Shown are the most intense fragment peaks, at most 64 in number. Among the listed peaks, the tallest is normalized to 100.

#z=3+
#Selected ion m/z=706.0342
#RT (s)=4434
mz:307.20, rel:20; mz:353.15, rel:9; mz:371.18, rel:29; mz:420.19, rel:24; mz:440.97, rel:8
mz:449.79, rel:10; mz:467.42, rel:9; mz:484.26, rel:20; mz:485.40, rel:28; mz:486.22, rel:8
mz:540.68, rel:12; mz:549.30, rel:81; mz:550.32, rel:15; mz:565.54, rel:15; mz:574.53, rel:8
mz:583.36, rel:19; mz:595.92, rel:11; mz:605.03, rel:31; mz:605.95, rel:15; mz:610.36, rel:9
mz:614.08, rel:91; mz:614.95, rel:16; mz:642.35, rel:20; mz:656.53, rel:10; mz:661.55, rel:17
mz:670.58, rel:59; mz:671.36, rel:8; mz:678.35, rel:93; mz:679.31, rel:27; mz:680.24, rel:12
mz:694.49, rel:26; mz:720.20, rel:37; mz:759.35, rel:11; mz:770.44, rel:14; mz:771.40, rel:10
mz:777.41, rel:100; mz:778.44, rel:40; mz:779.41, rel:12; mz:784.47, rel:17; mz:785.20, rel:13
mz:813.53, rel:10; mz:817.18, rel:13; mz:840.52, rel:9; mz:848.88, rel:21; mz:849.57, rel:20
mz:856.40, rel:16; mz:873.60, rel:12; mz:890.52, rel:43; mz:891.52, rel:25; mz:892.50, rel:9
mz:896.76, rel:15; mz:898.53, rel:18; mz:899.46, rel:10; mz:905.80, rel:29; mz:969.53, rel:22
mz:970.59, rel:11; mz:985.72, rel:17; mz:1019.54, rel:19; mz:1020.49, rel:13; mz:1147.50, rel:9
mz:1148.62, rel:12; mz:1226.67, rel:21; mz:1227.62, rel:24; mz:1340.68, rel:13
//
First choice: QIEIGTQQAQEIVEEIC[Carbamidomethyl]K
Certainty: 99%
Other candidates: nothing close
Mods: carbamidomethylation on C17
Calculated mass: 2115.0518 Da
Precursor error: +13.7 ppm
Bond coverage: 13 of 17
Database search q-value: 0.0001
Precursor neutral mass: 2115.081 Da
Stretches of unproven order: Q1-E3, G5-T6, C17-K18
Explained peaks: 307.20 y2, 371.18 b3, 420.19 y3, 484.26 b4, 485.40 b9²⁺, 549.30 y4, 550.32 y4 M+1, 574.53 y9²⁺, 605.03 b11-H2O²⁺, 614.08 b11²⁺, 642.35 b6, 661.55 b12-H2O²⁺, 670.58 b12²⁺, 678.35 y5, 679.31 y5 M+1, 720.20 b13²⁺, 759.35 y6-H2O, 770.44 b7, 777.41 y6, 778.44 y6 M+1, 784.47 b14²⁺, 817.18 y14²⁺, 848.88 b15²⁺, 873.60 y15²⁺, 890.52 y7, 891.52 y7 M+1, 898.53 b8, 899.46 b8 M+1, 905.80 b16²⁺, 969.53 b9, 970.59 b9 M+1, 985.72 b17²⁺ or y17-H2O²⁺, 1019.54 y8, 1020.49 y8 M+1, 1147.50 y9, 1226.67 b11

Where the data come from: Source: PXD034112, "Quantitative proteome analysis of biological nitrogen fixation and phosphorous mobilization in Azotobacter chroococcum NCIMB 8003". The sample: organism: Azotobacter chroococcum; strain: NCIMB 8003; material: cells. Protein digestion was performed with trypsin. Precursors were fragmented using CID; instrument: Orbitrap Fusion. MS2 resolution: low (0.5 m/z tolerance).